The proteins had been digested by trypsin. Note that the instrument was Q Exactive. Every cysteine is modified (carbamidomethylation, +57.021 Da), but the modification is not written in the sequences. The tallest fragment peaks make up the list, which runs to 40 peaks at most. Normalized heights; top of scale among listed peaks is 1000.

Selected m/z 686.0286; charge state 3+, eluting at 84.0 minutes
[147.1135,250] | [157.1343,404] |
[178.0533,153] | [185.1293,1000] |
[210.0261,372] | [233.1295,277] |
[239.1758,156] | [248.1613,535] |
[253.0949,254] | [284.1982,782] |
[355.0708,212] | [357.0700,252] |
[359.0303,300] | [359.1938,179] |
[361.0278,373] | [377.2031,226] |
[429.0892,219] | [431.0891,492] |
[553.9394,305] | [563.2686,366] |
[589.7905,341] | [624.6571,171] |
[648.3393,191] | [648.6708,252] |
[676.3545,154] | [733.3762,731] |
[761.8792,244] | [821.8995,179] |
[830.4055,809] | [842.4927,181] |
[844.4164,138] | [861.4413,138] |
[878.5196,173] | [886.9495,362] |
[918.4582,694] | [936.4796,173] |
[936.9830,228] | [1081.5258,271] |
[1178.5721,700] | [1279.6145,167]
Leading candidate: IAVIHDKTPYGQGLADETK - firm
Modifications: none
Elemental formula: C91H146N24O30
Calculated mass: 2055.0637 Da
Precursor mass error: +0.1 ppm
Bonds covered: 16 of 18
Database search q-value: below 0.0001
Observed mass: 2055.064 Da
Residues the ladder does not order: D6-K7, A15-D16
Assigned peaks:
- y1, 147.1135
- a2, 157.1343
- b2, 185.1293
- y2, 248.1613
- internal-HD, 253.0949
- b3, 284.1982
- y3-H2O, 359.1938
- y3, 377.2031
- y5, 563.2686
- y11^2, 589.7905
- y17^3, 624.6571
- y18^3, 648.3393
- y18^3 M+1, 648.6708
- y6, 676.3545
- y7, 733.3762
- y14^2, 761.8792
- y15-NH3^2, 821.8995
- y15^2, 830.4055
- y8-NH3, 844.4164
- y8, 861.4413
- b8, 878.5196
- y16^2, 886.9495
- y9, 918.4582
- y17^2, 936.4796
- y17^2 M+1, 936.9830
- y10, 1081.5258
- y11, 1178.5721
- y12, 1279.6145